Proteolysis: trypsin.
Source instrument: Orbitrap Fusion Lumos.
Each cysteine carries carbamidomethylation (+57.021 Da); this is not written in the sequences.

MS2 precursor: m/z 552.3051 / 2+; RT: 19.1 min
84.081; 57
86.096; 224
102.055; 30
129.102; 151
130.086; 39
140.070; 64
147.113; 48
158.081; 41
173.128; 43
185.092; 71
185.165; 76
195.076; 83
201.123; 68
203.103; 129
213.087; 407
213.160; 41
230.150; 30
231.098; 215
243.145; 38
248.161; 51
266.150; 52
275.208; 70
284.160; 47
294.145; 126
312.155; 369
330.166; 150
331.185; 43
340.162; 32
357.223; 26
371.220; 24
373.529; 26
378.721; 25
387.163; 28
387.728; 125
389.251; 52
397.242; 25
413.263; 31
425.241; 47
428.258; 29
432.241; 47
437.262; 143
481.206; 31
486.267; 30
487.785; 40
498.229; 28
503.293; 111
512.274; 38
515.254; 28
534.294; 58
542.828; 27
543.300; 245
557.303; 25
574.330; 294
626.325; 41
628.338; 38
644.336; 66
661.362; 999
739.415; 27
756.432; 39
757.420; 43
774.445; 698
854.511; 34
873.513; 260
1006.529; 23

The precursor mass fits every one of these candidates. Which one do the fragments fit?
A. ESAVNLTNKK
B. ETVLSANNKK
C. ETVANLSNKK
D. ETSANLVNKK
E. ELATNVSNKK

B

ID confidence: 0.99
Fragment annotation: y1 +K (147.11); y2 +K (275.21); y3 +N (389.25); y4 +N (503.29); y5 +A (574.33); y6 +S (661.36); y6²⁺ (331.19); y7 +L (774.45); y7²⁺ (387.73); y8 +V (873.51); y8²⁺ (437.26); y9²⁺ +T (487.79); b2 +ET (231.10); b3 +V (330.17); y1-H2O (129.10); y1-NH3 (130.09); y4-NH3 (486.27); y5-NH3 (557.30); y6-NH3 (644.34); y7-H2O (756.43); y7-NH3 (757.42); y7-H2O²⁺ (378.72); y8-H2O²⁺ (428.26); b2-H2O (213.09); b3-H2O (312.16); b4-H2O (425.24); b5-H2O (512.27); a1 (102.06); a2 (203.10); prec-H2O²⁺ (543.30); TV-CO internal (173.13); VL-CO internal (185.17); TV internal (201.12); VL internal (213.16); NK internal (243.15); SANN internal (387.16); immonium K-NH3 (84.08); immonium L/I (86.10)